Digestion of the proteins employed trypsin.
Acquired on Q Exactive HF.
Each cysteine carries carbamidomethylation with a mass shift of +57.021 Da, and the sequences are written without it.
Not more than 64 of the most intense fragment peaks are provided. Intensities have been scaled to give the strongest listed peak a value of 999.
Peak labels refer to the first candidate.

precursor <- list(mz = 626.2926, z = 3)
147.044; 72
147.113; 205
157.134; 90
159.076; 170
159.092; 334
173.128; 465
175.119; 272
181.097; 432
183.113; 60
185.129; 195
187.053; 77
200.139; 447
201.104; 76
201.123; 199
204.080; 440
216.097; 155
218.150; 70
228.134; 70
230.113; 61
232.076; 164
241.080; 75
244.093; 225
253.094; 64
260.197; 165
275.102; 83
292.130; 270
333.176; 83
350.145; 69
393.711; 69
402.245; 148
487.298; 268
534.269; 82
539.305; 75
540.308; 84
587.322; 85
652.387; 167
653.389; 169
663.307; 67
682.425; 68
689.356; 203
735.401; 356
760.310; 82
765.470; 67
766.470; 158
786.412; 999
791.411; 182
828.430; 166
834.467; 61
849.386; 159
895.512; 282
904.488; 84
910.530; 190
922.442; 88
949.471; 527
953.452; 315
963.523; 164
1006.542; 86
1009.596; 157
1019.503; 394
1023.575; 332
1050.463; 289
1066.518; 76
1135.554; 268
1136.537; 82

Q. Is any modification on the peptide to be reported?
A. No, nothing to report.

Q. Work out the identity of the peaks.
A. 175.12 [y1+ +R]; 487.30 [y4+ +LQA]; 689.36 [y6+ +SD]; 786.41 [y7+ +P]; 393.71 [y7++]; 949.47 [y8+ +Y]; 1135.55 [y9+ +W]; 292.13 [b2+ +YQ]; 275.10 [b2-NH3+]; 350.15 [int(PDH)]; 159.09 [W immonium]

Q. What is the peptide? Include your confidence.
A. YQTPDHWYPSDLQAR
Probability: 0.99

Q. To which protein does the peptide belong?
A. Glutathione S-transferase theta-2B (GSTT2B, P0CG30), residues 78 to 92 (shared; other genes: 1).